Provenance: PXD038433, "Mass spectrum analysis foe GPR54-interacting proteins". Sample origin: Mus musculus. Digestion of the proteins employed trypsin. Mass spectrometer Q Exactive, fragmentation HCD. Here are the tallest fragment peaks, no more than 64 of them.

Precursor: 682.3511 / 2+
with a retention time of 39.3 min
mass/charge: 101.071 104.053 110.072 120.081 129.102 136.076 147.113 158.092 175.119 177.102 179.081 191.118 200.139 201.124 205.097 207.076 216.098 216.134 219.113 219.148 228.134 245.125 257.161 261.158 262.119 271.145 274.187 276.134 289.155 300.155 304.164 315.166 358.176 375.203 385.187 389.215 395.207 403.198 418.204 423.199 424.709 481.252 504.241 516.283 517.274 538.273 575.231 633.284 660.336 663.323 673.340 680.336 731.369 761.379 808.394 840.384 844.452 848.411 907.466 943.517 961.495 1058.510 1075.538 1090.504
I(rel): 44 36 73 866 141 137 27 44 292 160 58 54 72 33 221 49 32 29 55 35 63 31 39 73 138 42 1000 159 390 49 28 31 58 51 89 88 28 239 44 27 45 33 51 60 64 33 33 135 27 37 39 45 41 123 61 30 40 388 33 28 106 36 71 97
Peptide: [Formyl]-LFNLSKEDDVR
Certainty: leaning
Could also be: none found
Precursor neutral mass: 1362.688 Da
Peak labels: y2 = 274.187; imm. F = 120.081; b2 = 289.155; y7 = 848.411; y1 = 175.119; b3 = 403.198; FN internal = 262.119; y5 = 633.284; y6 = 761.379; y8 = 961.495; b9 = 1090.504; b3-H2O = 385.187; y3 = 389.215; a2 = 261.158; NL-CO internal = 200.139; y9 = 1075.538; NL internal = 228.134; b4 = 516.283; y4 = 504.241; a3 = 375.203; y7++ = 424.709; y1-NH3 = 158.092; b2-H2O = 271.145; precursor-H2O++ = 673.340; y2-NH3 = 257.161; y9-NH3 = 1058.510; y9++ = 538.273; y8++ = 481.252; LS internal = 201.124; NLS internal = 315.166; SK internal = 216.134